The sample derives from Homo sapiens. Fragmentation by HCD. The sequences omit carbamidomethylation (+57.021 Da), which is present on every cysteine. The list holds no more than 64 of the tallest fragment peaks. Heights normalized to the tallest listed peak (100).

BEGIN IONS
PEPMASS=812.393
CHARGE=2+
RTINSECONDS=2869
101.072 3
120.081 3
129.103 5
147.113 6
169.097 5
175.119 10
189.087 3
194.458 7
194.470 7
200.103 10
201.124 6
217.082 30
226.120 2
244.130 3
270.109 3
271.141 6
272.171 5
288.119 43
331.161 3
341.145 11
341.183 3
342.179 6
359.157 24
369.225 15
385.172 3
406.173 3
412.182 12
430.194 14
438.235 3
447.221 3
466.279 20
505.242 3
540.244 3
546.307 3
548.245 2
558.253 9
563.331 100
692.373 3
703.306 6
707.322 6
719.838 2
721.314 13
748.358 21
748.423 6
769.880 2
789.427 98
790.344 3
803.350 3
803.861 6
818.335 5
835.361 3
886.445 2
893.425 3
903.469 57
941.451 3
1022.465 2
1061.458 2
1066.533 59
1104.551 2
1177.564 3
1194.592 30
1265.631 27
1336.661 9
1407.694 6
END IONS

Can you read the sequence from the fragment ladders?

Charge 2+ and m/z 812.393 put the neutral mass of the precursor at 1622.771 Da.

y ladder, read from the C-terminal end, beginning with water plus a proton (19.018):
y1 175.119: +156.101 = R
y2 272.171: +97.052 = P
y3 369.225: +97.054 = P
y4 466.279: +97.054 = P
y5 563.331: +97.052 = P
y6 692.373: +129.042 = E
y7 789.427: +97.054 = P
y8 903.469: +114.042 = N
y9 1066.533: +163.064 = Y
y10 1194.592: +128.059 = Q
y11 1265.631: +71.039 = A
y12 1336.661: +71.030 = A
y13 1407.694: +71.033 = A
Step from the final y ion to the whole peptide (MH+): 216.08 = a gap that could be D + T, or E + S

b series (read from the N-terminus; start 1.007, a proton):
b2 217.082: +216.075 = a gap that could be D + T, or E + S
b3 288.119: +71.037 = A
b4 359.157: +71.038 = A
b5 430.194: +71.037 = A
b6 558.253: +128.059 = Q
b7 721.314: +163.061 = Y
b8 835.361: +114.047 = N
b10 1061.458: +226.097 = a gap that could be E + P

What the steps support is {216.075}AAAQYNPEPPPPR; they leave the rest open.

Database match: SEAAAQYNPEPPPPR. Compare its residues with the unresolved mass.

216.075: SE, 216.075 by calculation
The whole peptide comes to 1622.769 Da, against 1622.771 measured.

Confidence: 99%
Fragment matches:
- y1, 175.119
- y2, 272.171
- y3, 369.225
- y4, 466.279
- y5, 563.331
- y6, 692.373
- y7, 789.427
- y8, 903.469
- y9, 1066.533
- y10, 1194.592
- y11, 1265.631
- y12, 1336.661
- y13, 1407.694
- b2, 217.082
- b3, 288.119
- b4, 359.157
- b5, 430.194
- b6, 558.253
- b7, 721.314
- b8, 835.361
- b10, 1061.458
- y5-NH3, 546.307
- y8-NH3, 886.445
- y10-NH3, 1177.564
- b3-H2O, 270.109
- b4-H2O, 341.145
- b5-H2O, 412.182
- b6-H2O, 540.244
- b7-H2O, 703.306
- b8-NH3, 818.335
- a2, 189.087
- a4, 331.161
- AQ internal, 200.103
- AAQ internal, 271.141
- AAAQ internal, 342.179
- QYN internal, 406.173
- immonium Q, 101.072